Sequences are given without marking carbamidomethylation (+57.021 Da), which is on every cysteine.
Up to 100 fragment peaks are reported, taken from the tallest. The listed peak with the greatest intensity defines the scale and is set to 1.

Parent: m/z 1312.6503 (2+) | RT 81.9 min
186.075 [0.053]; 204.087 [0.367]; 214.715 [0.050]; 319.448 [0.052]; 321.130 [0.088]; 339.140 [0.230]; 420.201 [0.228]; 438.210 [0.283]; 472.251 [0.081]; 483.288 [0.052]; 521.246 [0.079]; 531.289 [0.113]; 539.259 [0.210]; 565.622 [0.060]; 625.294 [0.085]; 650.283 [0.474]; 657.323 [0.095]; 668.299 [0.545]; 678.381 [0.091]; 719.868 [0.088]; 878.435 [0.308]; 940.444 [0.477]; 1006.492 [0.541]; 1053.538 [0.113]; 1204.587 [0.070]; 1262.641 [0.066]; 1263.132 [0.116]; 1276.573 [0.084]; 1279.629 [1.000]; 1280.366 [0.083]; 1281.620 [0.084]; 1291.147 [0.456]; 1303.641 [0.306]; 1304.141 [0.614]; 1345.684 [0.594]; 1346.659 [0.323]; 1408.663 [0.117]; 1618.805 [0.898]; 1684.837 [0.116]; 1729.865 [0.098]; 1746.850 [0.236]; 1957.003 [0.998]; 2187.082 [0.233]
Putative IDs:
1. (carb)-GHTVTEPIQPLEPELPGEGQPEAR (prob. 99%)
Theoretical neutral mass: 2623.2878 Da
Explained intensity: 82%
Bond coverage: 13 of 23
Taxon: Homo sapiens
Order not fixed by the main ion series: H2-T3, P7-I8, P10-L11, P13-E14, P16-E18, G19-Q20, P21-R24
Peak annotations:
472.25 y4
657.32 y6
940.44 y9
1053.54 y10
1279.63 y12
1408.66 y13
1618.81 y15
1746.85 y16
1957.00 y18
2187.08 y20
1262.64 y23(2+)
339.14 b3
438.21 b4
539.26 b5
668.30 b6
878.44 b8
1006.49 b9
1345.68 b12
1684.84 b15
1729.87 y16-NH3
321.13 b3-H2O
420.20 b4-H2O
521.25 b5-H2O
650.28 b6-H2O
1303.64 precursor-H2O(2+)
1304.14 precursor-NH3(2+)
678.38 int PIQPLE
1263.13 y23(2+) 13C

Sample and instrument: Sample from Homo sapiens. Sample details: strain: U2OS; treatment: hydroxyurea; time: 2 h; extract: His10-SUMO-2 conjugate purification (denaturing). Protease for the digest: trypsin. Fragmentation was done with HCD.